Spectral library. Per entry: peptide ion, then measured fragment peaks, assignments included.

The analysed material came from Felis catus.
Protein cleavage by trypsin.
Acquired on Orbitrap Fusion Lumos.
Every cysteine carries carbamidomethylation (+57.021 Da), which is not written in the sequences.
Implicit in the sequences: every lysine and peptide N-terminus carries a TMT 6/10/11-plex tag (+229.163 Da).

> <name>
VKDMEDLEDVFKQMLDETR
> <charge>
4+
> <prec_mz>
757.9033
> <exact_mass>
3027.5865
m/z | 相対強度 | 帰属
:--- | :--- | :---
120.080 | 21 | imm F
136.075 | 14 | 
175.118 | 27 | y1
178.237 | 40 | 
230.170 | 66 | tag ion
276.166 | 67 | y2
376.275 | 33 | 
401.265 | 100 | b3^2+
405.209 | 42 | y3
473.328 | 21 | 
505.320 | 14 | 
517.309 | 13 | 
531.305 | 20 | b5^2+
588.820 | 95 | b6^2+
645.362 | 18 | b7^2+
709.884 | 22 | b8^2+
713.067 | 24 | b12^3+
725.919 | 34 | 
746.893 | 16 | 
748.410 | 70 | y10^2+
753.396 | 21 | precursor-H2O^4+
753.652 | 23 | precursor-NH3^4+
755.750 | 30 | b13^3+
764.358 | 16 | y6
767.397 | 89 | b9^2+
805.922 | 17 | y11^2+
816.927 | 26 | b10^2+
837.451 | 14 | 
875.467 | 47 | b16^3+
900.790 | 14 | y18^3+
918.479 | 38 | b17^3+
926.985 | 43 | y13^2+
951.823 | 16 | 
952.483 | 14 | 
957.493 | 53 | 
985.000 | 17 | 
1018.504 | 14 | 
1049.021 | 18 | y15^2+
1114.533 | 27 | y16^2+
1357.669 | 18 | 
//
P(correct): 99%

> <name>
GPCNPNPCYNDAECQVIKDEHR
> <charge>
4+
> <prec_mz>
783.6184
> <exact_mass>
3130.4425
m/z | 相対強度 | 帰属
:--- | :--- | :---
115.087 | 8 | 
167.081 | 14 | 
175.119 | 16 | y1
199.911 | 11 | 
212.103 | 14 | internal-NP
225.099 | 10 | 
230.095 | 10 | internal-PC-CO
230.171 | 18 | tag ion
258.090 | 17 | internal-PC
262.963 | 9 | 
284.157 | 9 | 
287.192 | 12 | b1
312.178 | 14 | y2
401.272 | 12 | 
404.187 | 10 | 
441.222 | 11 | y3
452.478 | 9 | 
453.265 | 13 | 
544.274 | 31 | b3
572.031 | 9 | 
613.295 | 10 | 
616.340 | 9 | 
630.320 | 17 | a4
658.318 | 100 | b4
707.879 | 16 | 
751.890 | 18 | 
755.354 | 12 | 
780.623 | 9 | 
786.452 | 11 | 
807.417 | 19 | y11^2+
865.438 | 11 | 
869.416 | 29 | b6
913.508 | 11 | y5
921.953 | 16 | y13^2+
929.465 | 12 | 
1003.484 | 23 | y14^2+
1003.984 | 42 | y14^2+ M+1
1083.499 | 13 | y15^2+
1132.026 | 30 | y16^2+
1132.526 | 83 | 
//
P(correct): 99%

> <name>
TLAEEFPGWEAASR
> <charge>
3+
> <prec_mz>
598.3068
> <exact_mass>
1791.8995
m/z | 相対強度 | 帰属
:--- | :--- | :---
102.055 | 13 | imm E
110.071 | 33 | 
120.081 | 86 | imm F
136.076 | 13 | 
159.091 | 17 | imm W
175.119 | 17 | y1
178.239 | 18 | 
224.103 | 11 | 
230.170 | 41 | tag ion
244.094 | 12 | 
305.088 | 11 | 
331.218 | 12 | b1
376.276 | 44 | 
377.238 | 15 | 
404.225 | 20 | y4
437.214 | 30 | y8^2+
444.301 | 11 | b2
447.314 | 31 | 
490.324 | 12 | 
491.300 | 11 | 
499.307 | 11 | 
515.341 | 17 | b3
533.269 | 23 | y5
534.799 | 29 | 
562.341 | 25 | 
570.380 | 16 | 
604.410 | 15 | 
644.383 | 31 | b4
661.410 | 15 | 
718.435 | 13 | 
719.348 | 15 | y6
745.431 | 23 | a5
773.426 | 100 | b5
776.368 | 53 | y7
820.477 | 30 | 
821.480 | 31 | 
839.944 | 12 | 
873.422 | 80 | y8
892.499 | 11 | a6
920.493 | 26 | b6
//
P(correct): 99%

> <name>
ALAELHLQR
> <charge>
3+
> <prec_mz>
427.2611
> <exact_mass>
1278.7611
m/z | 相対強度 | 帰属
:--- | :--- | :---
102.055 | 13 | imm E
110.071 | 71 | imm H
120.080 | 17 | 
175.118 | 22 | y1
223.155 | 10 | internal-LH-CO
230.170 | 68 | tag ion
251.150 | 14 | internal-LH
273.212 | 10 | a1
277.163 | 39 | y4^2+
286.150 | 9 | y2-NH3
301.207 | 24 | b1
303.177 | 19 | y2
315.258 | 8 | 
333.705 | 7 | y5^2+
343.253 | 25 | 
359.212 | 17 | 
376.275 | 100 | 
386.296 | 6 | a2
399.254 | 7 | 
409.290 | 6 | 
414.290 | 36 | b2
416.260 | 62 | y3
442.322 | 19 | 
457.332 | 6 | a3
485.327 | 51 | b3
489.358 | 7 | 
506.280 | 12 | 
507.315 | 18 | 
543.371 | 6 | 
553.319 | 36 | y4
563.301 | 9 | 
586.374 | 24 | a4
608.363 | 9 | 
614.369 | 80 | b4
666.402 | 13 | y5
677.342 | 11 | 
699.458 | 6 | a5
727.452 | 19 | b5
791.385 | 8 | 
795.441 | 6 | y6
//
P(correct): 99%

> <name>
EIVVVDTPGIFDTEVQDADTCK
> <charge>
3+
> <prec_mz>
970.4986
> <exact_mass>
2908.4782
m/z | 相対強度 | 帰属
:--- | :--- | :---
120.080 | 12 | imm F
155.081 | 21 | internal-PG
230.169 | 33 | tag ion
240.170 | 15 | 
268.165 | 18 | internal-PGI
280.164 | 15 | 
346.139 | 9 | 
359.211 | 18 | b1
376.275 | 38 | y1
472.296 | 22 | b2
475.341 | 15 | 
530.260 | 15 | internal-PGIFD
536.304 | 32 | y2
546.380 | 16 | 
561.323 | 9 | 
571.364 | 56 | b3
586.338 | 17 | 
637.352 | 53 | y3
670.432 | 79 | b4
683.438 | 19 | 
705.412 | 9 | 
733.406 | 59 | 
752.379 | 25 | y4
769.499 | 50 | b5
814.476 | 10 | 
818.437 | 9 | 
823.416 | 39 | y5
884.526 | 100 | b6
938.441 | 52 | y6
941.563 | 12 | 
967.560 | 15 | b7-H2O
985.572 | 70 | b7
1030.574 | 10 | 
1048.491 | 10 | y7-H2O
1049.477 | 20 | y7-NH3
1066.500 | 42 | y7
1139.645 | 29 | b9
1165.570 | 29 | y8
1210.679 | 9 | 
1252.729 | 18 | b10
//
P(correct): 99%

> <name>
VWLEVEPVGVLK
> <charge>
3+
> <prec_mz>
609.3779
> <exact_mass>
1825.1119
m/z | 相対強度 | 帰属
:--- | :--- | :---
102.055 | 10 | imm E
169.133 | 27 | internal-PV-CO
197.128 | 14 | internal-PV
201.123 | 7 | internal-EV-CO
229.118 | 5 | internal-EV
230.170 | 15 | tag ion
254.150 | 16 | internal-PVG
300.707 | 4 | 
301.244 | 6 | a1
312.155 | 5 | 
325.223 | 5 | 
329.238 | 14 | b1
353.218 | 3 | internal-PVGV
365.181 | 2 | 
376.275 | 42 | y1
421.289 | 12 | y6^2+
489.360 | 58 | y2
496.271 | 5 | 
515.318 | 17 | b2
575.303 | 2 | 
588.428 | 12 | y3
593.314 | 6 | 
600.405 | 3 | a3
628.402 | 28 | b3
645.450 | 85 | y4
664.350 | 27 | 
714.396 | 3 | 
729.448 | 5 | a4
744.518 | 16 | y5
757.444 | 100 | b4
777.435 | 9 | 
828.518 | 5 | a5
841.570 | 31 | y6
856.512 | 45 | b5
892.461 | 16 | 
957.561 | 6 | a6
967.546 | 5 | b6-H2O
985.555 | 78 | b6
1088.577 | 3 | 
1238.694 | 5 | b9
//
P(correct): 99%